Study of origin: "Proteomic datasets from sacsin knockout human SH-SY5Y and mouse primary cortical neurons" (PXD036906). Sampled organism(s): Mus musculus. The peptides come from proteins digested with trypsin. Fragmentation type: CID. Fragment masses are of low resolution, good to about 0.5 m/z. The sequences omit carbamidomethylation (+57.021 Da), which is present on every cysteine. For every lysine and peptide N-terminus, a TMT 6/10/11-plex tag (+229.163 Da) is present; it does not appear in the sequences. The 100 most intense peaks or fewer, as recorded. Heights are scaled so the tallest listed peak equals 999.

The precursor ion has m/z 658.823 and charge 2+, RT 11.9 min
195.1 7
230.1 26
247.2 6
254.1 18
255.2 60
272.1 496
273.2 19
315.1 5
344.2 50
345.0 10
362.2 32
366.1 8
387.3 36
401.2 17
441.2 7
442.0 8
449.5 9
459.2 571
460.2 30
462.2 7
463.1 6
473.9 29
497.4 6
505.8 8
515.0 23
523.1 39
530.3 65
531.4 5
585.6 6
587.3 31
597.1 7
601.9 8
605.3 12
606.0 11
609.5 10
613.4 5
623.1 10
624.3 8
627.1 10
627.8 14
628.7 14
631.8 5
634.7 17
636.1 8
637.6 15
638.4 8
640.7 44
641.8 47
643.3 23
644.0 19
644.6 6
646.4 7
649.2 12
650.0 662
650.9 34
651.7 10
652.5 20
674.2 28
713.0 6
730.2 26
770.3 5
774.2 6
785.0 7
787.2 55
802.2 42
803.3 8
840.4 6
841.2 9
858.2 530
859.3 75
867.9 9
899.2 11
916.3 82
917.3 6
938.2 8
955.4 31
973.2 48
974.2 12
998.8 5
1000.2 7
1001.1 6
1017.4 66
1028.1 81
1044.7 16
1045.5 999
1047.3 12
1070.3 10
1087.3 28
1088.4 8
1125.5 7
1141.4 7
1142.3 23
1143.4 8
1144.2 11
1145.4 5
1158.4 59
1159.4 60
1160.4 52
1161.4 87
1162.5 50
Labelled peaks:
1045.5: b8+
650.0: prec-H2O++
459.2: b2+
858.2: y8+
272.1: y2+
916.3: b7+
1028.1: b8-NH3+
859.3: y8+ 13C
1017.4: a8+
530.3: b3+
255.2: y2-NH3+
787.2: y7+
344.2: b1+
973.2: y9+
802.2: b6+
587.3: b4+
955.4: y9-H2O+
460.2: b2+ 13C
674.2: b5+
730.2: y6+
1142.3: b9+
515.0: y4+
643.3: y5+
974.2: y9+ 13C
1143.4: b9+ 13C
803.3: b6+ 13C
917.3: b7+ 13C
531.4: b3+ 13C
Top candidate: NDAGSQNEPR, high
Modified residues: only the fixed ones | Formula: C49[13C]4H86N17[15N]O21 | Calculated monoisotopic mass: 1315.6319 Da | Share of listed intensity explained: 78% | From protein: Protocadherin alpha C2 (Pcdhac2, Q91Y09)